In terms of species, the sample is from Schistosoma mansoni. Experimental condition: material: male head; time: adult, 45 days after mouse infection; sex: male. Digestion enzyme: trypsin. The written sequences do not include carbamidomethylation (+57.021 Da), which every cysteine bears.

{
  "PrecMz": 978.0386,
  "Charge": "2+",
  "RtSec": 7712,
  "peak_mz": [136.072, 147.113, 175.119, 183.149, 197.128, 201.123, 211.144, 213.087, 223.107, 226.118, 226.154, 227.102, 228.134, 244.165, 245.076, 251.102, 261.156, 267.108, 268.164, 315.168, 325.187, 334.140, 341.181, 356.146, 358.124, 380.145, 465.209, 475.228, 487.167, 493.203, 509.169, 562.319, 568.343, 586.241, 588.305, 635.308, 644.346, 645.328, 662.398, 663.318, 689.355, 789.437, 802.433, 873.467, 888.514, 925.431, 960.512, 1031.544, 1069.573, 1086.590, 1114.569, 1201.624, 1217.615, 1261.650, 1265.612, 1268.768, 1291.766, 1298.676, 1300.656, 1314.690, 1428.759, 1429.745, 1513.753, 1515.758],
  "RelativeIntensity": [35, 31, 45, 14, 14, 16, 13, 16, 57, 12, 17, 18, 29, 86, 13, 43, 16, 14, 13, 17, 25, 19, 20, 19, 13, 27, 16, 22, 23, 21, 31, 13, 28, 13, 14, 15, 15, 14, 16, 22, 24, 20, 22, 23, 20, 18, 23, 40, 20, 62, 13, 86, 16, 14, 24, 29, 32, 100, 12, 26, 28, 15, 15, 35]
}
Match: KEDIDEIILVGGSTQIPK
Reliability: 60%
Observed mass: 1954.063 Da
Assignments: [(147.11, "y1"), (244.17, "y2"), (1069.57, "b9"), (226.15, "y2-H2O"), (568.34, "y5-H2O"), (356.15, "b3-NH3")]